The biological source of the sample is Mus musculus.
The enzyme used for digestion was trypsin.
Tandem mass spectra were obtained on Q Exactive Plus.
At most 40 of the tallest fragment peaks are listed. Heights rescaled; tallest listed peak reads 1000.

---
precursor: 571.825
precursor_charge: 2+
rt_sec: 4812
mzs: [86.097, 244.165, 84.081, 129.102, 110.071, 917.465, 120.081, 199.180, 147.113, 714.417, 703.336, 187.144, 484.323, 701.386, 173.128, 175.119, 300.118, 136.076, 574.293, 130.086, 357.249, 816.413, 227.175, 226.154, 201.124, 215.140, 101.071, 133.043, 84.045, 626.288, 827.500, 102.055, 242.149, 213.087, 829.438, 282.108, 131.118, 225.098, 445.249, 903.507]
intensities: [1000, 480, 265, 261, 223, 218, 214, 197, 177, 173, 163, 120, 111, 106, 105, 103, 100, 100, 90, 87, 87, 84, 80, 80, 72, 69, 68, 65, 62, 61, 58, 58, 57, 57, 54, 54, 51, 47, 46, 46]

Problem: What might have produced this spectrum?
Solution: {"LSLQESQLPK": "99%"}

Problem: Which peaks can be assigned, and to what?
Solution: [(147.11, "y1 +K"), (244.17, "y2 +P"), (357.25, "y3 +L"), (701.39, "y6 +ESQ"), (829.44, "y7 +Q"), (201.12, "b2 +LS"), (129.10, "y1-H2O"), (130.09, "y1-NH3"), (226.15, "y2-H2O"), (173.13, "a2"), (84.05, "immonium E-H2O"), (84.08, "immonium K-NH3"), (86.10, "immonium L/I"), (101.07, "immonium Q"), (102.06, "immonium E")]

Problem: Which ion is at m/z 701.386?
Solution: That's y6 at m/z 701.386, in other words the last 6 residues (ESQLPK), charge 1+.